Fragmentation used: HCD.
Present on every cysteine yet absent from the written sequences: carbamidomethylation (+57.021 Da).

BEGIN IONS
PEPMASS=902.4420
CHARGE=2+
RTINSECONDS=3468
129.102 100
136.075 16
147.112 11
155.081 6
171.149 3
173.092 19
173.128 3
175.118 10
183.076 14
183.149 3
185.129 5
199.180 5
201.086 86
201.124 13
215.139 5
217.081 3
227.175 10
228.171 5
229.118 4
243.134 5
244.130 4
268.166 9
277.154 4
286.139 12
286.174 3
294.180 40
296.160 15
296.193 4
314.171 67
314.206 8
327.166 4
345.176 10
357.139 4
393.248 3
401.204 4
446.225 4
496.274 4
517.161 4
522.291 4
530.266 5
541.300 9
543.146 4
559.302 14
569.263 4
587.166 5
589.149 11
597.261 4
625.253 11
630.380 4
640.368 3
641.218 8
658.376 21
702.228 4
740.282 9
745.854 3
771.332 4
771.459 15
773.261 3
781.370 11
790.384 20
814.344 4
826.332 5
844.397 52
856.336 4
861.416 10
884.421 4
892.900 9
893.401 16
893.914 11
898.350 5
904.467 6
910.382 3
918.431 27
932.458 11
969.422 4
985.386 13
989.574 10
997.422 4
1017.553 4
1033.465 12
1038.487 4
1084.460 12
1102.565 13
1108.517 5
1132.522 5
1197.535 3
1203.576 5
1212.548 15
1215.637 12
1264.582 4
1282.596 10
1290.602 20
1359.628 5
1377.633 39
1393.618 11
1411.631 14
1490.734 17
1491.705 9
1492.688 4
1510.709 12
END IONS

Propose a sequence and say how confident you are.
EALLSSAVDHGSDEVKF
Reliability: 0.99

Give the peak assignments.
173.092 → a2
173.128 → LS-CO internal
183.076 → b2-H2O
185.129 → AL internal
199.180 → LL-CO internal
201.086 → b2
201.124 → LS internal
227.175 → LL internal
228.171 → VK internal
229.118 → EV internal
277.154 → y2-NH3
286.139 → AVD internal
286.174 → a3
294.180 → y2
296.160 → b3-H2O
314.171 → b3
314.206 → LLS internal
345.176 → SSAV internal
393.248 → y3
496.274 → b5-H2O
522.291 → y4
745.854 → y14++
781.370 → y7
893.914 → p-NH3++
918.431 → y8
1033.465 → y9
1132.522 → y10
1203.576 → y11
1264.582 → b13-H2O
1282.596 → b13
1290.602 → y12
1359.628 → y13-H2O
1377.633 → y13
1393.618 → b14-H2O
1411.631 → b14
1490.734 → y14
1492.688 → b15-H2O
1510.709 → b15

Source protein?
T-complex protein 1 subunit beta (CCT2, P78371), residues 139 to 155.

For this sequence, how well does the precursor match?
The m/z should be 902.4416 in theory, so the error is +0.4 ppm.